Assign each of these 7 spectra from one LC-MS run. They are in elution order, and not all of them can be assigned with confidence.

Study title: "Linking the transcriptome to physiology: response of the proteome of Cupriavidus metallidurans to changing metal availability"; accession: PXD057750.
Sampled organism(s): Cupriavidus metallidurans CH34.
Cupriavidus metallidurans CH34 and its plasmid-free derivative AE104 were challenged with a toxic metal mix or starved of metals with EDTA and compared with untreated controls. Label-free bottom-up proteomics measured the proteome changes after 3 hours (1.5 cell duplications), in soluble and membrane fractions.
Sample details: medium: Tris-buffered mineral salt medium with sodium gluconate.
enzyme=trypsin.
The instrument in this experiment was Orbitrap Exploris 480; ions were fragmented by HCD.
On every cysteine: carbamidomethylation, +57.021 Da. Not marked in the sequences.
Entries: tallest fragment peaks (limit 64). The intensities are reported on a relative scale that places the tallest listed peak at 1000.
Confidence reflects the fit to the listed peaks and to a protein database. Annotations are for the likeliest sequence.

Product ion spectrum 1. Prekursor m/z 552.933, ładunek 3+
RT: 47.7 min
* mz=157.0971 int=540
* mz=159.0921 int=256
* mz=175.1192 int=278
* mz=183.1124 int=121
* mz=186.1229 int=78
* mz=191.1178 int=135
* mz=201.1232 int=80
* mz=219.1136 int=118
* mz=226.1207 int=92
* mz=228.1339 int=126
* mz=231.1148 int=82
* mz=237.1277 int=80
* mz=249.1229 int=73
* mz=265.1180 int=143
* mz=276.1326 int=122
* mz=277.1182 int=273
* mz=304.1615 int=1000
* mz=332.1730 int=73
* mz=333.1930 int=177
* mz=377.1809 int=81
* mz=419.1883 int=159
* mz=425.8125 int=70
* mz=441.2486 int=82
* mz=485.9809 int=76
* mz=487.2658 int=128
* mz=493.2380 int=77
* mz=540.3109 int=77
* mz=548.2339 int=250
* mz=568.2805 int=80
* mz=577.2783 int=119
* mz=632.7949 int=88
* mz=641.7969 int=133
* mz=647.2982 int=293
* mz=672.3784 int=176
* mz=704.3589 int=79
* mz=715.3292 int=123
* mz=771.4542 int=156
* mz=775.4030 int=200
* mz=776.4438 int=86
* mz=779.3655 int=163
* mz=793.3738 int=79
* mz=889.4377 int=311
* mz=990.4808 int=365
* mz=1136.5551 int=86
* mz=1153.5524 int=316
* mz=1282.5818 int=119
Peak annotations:
| m/z | ion |
|---|---|
| 175.1192 | y1 +R |
| 304.1615 | y2 +E |
| 419.1883 | y3 +D |
| 548.2339 | y4 +E |
| 647.2982 | y5 +V |
| 775.4030 | y6 +K |
| 889.4377 | y7 +N |
| 990.4808 | y8 +T |
| 1153.5524 | y9 +Y |
| 577.2783 | y9 2+ |
| 1282.5818 | y10 +E |
| 641.7969 | y10 2+ |
| 715.3292 | y11 2+ +F |
| 779.3655 | y13 2+ +GA |
| 157.0971 | b2 +VG |
| 228.1339 | b3 +A |
| 568.2805 | y9-H2O 2+ |
| 632.7949 | y10-H2O 2+ |
| 191.1178 | internal AF-CO |
| 219.1136 | internal AF |
| 249.1229 | internal FE-CO |
| 265.1180 | internal YT |
| 276.1326 | internal GAF |
| 277.1182 | internal FE |
Top candidate: VGAFEYTNKVEDER
Estimated confidence: 99%
Runners-up: none found
Mods: none; Theoretical neutral mass: 1655.7791 Da; Matched intensity: 71%; Bonds covered: 13 of 13; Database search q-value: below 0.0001; Source protein: Uncharacterized protein (Rmet_2160, Q1LLD7); Location: 129-142; Residues whose order the peaks leave open: none

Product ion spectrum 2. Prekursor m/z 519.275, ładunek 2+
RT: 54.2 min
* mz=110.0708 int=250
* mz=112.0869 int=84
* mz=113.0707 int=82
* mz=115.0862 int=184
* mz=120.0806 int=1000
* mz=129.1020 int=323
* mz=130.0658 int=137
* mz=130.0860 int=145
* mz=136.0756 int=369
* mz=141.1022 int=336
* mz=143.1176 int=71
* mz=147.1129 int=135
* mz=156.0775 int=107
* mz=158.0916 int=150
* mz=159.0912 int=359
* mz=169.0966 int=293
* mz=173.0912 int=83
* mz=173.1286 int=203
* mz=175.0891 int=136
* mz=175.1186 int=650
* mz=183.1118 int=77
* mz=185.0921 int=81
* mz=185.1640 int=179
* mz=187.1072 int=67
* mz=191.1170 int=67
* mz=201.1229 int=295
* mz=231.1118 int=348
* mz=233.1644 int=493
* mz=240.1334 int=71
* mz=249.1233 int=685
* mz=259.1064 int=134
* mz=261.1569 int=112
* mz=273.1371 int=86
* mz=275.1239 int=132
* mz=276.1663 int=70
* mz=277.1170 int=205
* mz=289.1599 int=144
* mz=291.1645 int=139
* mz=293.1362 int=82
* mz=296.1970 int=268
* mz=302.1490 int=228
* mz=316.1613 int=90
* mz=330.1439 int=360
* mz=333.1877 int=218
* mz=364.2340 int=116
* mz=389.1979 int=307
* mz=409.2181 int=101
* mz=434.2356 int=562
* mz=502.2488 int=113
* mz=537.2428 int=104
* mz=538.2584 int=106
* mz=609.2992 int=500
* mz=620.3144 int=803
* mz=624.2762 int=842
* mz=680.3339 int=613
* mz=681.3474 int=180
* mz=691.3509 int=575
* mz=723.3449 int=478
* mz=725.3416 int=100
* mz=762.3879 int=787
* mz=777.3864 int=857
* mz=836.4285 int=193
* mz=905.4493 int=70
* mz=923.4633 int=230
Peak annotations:
| m/z | ion |
|---|---|
| 175.1186 | y1 +R |
| 409.2181 | y3 +YA |
| 538.2584 | y4 +E |
| 609.2992 | y5 +A |
| 680.3339 | y6 +A |
| 777.3864 | y7 +P |
| 389.1979 | y7 2+ |
| 261.1569 | b2 +FL |
| 158.0916 | y1-NH3 |
| 233.1644 | a2 |
| 240.1334 | internal PAA |
| 112.0869 | immonium R-NH3 |
| 120.0806 | immonium F |
| 136.0756 | immonium Y |
Top candidate: FLPAAEYAR
Estimated confidence: 99%
Runners-up: none found
Mods: none; Theoretical neutral mass: 1036.5342 Da; Matched intensity: 31%; Bonds covered: 6 of 8; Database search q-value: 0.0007; Source protein: ABC transporter, periplasmic binding component involved in Fe3+ transport (Rmet_4840, Q1LDS4); Location: 307-315; Residues whose order the peaks leave open: F1-L2, Y7-A8
Probable co-eluting peptide: EFAAWTGTR/2 at m/z 519.75, with y2 276.1663, b2 277.1170, y3 333.1877, y4 434.2356, y5 620.3144, y6 691.3509, y7 762.3879

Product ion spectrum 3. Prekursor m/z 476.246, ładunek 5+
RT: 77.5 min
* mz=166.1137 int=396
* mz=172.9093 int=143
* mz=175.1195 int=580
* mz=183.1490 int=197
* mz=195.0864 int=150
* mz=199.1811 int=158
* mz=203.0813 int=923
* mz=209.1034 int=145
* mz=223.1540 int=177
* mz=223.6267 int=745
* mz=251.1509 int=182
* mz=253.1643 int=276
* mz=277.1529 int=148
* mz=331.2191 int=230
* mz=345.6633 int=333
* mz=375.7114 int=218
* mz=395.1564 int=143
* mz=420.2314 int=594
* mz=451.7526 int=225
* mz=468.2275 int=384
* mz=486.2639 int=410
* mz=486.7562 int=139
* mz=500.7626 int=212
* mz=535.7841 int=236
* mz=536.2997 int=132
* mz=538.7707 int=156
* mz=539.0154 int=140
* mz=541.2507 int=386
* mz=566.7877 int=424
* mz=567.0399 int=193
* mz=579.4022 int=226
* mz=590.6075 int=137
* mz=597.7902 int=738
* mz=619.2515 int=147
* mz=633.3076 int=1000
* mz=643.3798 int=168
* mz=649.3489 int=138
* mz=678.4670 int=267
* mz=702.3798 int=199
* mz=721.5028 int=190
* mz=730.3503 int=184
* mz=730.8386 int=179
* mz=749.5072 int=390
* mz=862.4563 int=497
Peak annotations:
| m/z | ion |
|---|---|
| 175.1195 | y1 +R |
| 331.2191 | y2 +R |
| 166.1137 | y2 2+ |
| 223.6267 | y3 2+ +D |
| 345.6633 | y5 2+ +ED |
| 541.2507 | y8 2+ +YLD |
| 597.7902 | y9 2+ +I |
| 633.3076 | y10 2+ +A |
| 468.2275 | y11 3+ +H |
| 730.3503 | y12 2+ +G |
| 590.6075 | y14 3+ +FY |
| 199.1811 | a2 |
Top candidate: LLRPGAFYGHAIYLDEDDRR
Estimated confidence: 99%
Runners-up: none found
Mods: none; Theoretical neutral mass: 2376.1975 Da; Matched intensity: 40%; Bonds covered: 10 of 19; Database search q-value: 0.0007; Source protein: Guanine deaminase (guaD, Q1LQ01); Location: 273-292; Residues whose order the peaks leave open: L1-A6, F7-Y8, Y13-D15, E16-D17

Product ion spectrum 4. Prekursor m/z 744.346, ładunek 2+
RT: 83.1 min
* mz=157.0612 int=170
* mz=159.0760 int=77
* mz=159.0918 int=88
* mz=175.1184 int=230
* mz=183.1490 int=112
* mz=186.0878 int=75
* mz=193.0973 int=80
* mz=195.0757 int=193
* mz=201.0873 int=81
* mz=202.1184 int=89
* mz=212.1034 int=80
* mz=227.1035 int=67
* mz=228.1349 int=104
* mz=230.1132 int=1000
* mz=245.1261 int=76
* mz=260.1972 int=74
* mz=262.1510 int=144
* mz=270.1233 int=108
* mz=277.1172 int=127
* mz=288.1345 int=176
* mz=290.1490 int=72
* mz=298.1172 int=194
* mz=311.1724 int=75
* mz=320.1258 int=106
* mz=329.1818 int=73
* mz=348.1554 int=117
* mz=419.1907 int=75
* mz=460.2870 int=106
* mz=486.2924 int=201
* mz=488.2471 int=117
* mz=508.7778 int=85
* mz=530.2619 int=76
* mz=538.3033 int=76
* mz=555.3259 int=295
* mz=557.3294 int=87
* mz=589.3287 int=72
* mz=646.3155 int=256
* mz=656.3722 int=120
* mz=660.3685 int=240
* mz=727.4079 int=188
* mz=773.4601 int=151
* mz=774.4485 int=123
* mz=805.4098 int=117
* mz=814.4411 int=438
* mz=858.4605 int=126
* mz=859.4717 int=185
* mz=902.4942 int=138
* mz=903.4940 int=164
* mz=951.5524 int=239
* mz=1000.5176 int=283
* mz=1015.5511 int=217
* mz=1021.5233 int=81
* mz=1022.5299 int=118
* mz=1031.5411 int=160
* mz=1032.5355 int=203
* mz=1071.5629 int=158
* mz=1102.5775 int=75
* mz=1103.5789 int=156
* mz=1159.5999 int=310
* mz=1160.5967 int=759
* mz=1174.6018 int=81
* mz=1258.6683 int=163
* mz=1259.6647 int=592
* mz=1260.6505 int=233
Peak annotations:
| m/z | ion |
|---|---|
| 175.1184 | y1 +R |
| 262.1510 | y2 +S |
| 488.2471 | y4 +PE |
| 646.3155 | y6 +GT |
| 858.4605 | y8 +LV |
| 1021.5233 | y9 +Y |
| 320.1258 | b3 +DGF |
| 245.1261 | y2-NH3 |
Top candidate: DGFM(ox)YLVGTPESR
Estimated confidence: 90%
Runners-up: none found
Mods: oxidation on M4; Theoretical neutral mass: 1486.6762 Da; Matched intensity: 10%; Bonds covered: 7 of 12; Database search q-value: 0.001; Source protein: Fused 3-hydroxybutyryl-CoA epimerase and delta(3)-cis-delta(2)-trans-enoyl-CoA isomerase and enoyl-CoA hydratase 3-hydroxyacyl-CoA dehydrogenase (fadB, Q1LM92); Location: 253-265; Residues whose order the peaks leave open: D1-F3, L6-V7, G8-T9, P10-E11

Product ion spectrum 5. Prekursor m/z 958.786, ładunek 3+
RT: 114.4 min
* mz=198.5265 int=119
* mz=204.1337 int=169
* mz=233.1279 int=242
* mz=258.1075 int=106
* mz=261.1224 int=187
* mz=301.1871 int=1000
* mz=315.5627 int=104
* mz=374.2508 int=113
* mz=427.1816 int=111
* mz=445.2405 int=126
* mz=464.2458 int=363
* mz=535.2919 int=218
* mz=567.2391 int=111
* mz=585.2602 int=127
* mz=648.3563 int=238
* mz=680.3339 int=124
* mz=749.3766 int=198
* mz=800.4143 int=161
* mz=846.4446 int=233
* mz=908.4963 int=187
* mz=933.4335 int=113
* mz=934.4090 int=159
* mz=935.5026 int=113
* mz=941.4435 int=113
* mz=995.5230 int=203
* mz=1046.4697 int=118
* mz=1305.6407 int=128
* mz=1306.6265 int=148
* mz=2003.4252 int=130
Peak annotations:
| m/z | ion |
|---|---|
| 204.1337 | y2 +GK |
| 301.1871 | y3 +P |
| 464.2458 | y4 +Y |
| 535.2919 | y5 +A |
| 908.4963 | y8 +PYL |
| 995.5230 | y9 +S |
| 749.3766 | b7 |
| 233.1279 | internal PY-CO |
| 258.1075 | internal ADA |
| 261.1224 | internal PY |
Top candidate: YKADAVTVSPYMGFDSM(ox)SPYLAYPGK
Estimated confidence: 45%
Runners-up: YKADAVTVSPYM(ox)GFDSMSPYLAYPGK (45%)
Source protein: Orotidine 5'-phosphate decarboxylase (pyrF, Q1LIV4); Location: 114-139

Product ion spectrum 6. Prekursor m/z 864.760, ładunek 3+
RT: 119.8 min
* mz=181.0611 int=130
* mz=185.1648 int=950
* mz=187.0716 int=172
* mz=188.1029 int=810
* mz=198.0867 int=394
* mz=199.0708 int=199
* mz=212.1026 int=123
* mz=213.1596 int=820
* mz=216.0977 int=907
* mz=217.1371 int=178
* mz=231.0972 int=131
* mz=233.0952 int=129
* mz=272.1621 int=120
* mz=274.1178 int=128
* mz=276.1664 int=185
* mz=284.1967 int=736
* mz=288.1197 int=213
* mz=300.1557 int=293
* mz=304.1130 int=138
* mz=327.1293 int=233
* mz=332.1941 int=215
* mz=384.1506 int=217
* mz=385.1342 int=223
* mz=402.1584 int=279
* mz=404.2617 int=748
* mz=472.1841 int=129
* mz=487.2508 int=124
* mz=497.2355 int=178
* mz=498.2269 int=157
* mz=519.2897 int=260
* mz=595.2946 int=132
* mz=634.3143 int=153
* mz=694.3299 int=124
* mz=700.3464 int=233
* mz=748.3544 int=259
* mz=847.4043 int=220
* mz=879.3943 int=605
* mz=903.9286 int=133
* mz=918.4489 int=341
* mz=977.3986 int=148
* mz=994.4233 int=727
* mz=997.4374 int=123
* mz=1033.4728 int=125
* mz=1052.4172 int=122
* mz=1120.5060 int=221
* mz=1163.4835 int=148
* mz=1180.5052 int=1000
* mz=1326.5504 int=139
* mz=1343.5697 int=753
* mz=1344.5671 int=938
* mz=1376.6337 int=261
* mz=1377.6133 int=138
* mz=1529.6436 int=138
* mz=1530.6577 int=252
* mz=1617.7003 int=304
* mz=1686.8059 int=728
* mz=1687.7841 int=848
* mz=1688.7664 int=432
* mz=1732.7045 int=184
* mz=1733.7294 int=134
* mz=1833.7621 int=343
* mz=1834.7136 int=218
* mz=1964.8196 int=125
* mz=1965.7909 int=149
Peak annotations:
| m/z | ion |
|---|---|
| 700.3464 | y5 |
| 847.4043 | y6 +F |
| 918.4489 | y7 +A |
| 1033.4728 | y8 +D |
| 1120.5060 | y9 +S |
| 1376.6337 | y13 |
| 1686.8059 | y16 +PNV |
| 213.1596 | b2 +VL |
| 284.1967 | b3 +A |
| 185.1648 | a2 |
| 300.1557 | internal VAE |
Top candidate: VLAVAEWHPNVGGAASDAFYQSFR
Estimated confidence: 90%
Runners-up: none found
Mods: none; Theoretical neutral mass: 2591.2557 Da; Matched intensity: 24%; Bonds covered: 9 of 23; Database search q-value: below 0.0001; Source protein: ABC-type transporter, periplasmic component: HAAT family (Rmet_0920, Q1LPX0); Location: 280-303; Residues whose order the peaks leave open: V1-L2, V4-H8, P9-V11, G12-A15, Y20-R24
Probable co-eluting peptide: NTEGLLMTDSWYWDMNDDTRK/3 at m/z 864.38, with b2 216.0977, y3 404.2617, y4 519.2897, y5 634.3143, y6 748.3544, y7 879.3943, y8 994.4233, y9 1180.5052, y10 1343.5697, y11 1529.6436

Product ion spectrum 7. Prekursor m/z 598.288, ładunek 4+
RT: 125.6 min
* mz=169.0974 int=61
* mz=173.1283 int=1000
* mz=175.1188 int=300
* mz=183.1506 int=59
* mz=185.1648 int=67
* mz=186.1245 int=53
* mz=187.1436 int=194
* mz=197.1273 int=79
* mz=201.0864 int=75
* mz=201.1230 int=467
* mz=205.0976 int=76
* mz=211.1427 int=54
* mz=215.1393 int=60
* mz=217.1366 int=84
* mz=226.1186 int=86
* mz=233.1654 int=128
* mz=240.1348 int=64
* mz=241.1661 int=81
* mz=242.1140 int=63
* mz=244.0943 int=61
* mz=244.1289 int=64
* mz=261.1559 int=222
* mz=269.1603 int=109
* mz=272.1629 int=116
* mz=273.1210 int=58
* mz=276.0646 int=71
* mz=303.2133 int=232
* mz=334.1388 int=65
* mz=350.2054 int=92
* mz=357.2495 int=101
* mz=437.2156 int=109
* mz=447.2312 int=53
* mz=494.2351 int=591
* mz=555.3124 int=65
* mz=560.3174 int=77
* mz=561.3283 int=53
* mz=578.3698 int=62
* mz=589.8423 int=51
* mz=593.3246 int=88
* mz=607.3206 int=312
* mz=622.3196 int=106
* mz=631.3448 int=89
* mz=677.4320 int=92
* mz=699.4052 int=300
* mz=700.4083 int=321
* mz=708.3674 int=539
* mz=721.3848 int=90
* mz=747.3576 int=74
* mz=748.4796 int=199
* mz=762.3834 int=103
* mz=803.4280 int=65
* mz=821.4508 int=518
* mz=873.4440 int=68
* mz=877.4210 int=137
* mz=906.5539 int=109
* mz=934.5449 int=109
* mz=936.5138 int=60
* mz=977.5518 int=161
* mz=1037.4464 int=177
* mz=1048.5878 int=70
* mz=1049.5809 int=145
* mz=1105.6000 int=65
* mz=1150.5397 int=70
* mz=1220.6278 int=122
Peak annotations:
| m/z | ion |
|---|---|
| 175.1188 | y1 +R |
| 303.2133 | y2 +K |
| 560.3174 | y5 +AAD |
| 631.3448 | y6 +A |
| 762.3834 | y7 +M |
| 877.4210 | y8 +D |
| 1037.4464 | y9 +C |
| 1150.5397 | y10 +L |
| 622.3196 | b5 |
| 721.3848 | b6 +V |
Top candidate: KTYTQVFGEWLCDMAAADKR
Estimated confidence: 90%
Runners-up: none found
Mods: only the fixed ones; Theoretical neutral mass: 2389.1195 Da; Matched intensity: 15%; Bonds covered: 10 of 19; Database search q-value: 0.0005; Source protein: 1-deoxy-D-xylulose-5-phosphate synthase (dxs, Q1LK34); Location: 319-338; Residues whose order the peaks leave open: K1-Q5, F7-W10, A16-D18
Probable co-eluting peptide: SIATSIDQGVLTIGFDR/3 at m/z 598.32, with b2 201.1230, y3 437.2156, y4 494.2351, y5 607.3206, y6 708.3674, y7 821.4508, y10 1105.6000, y11 1220.6278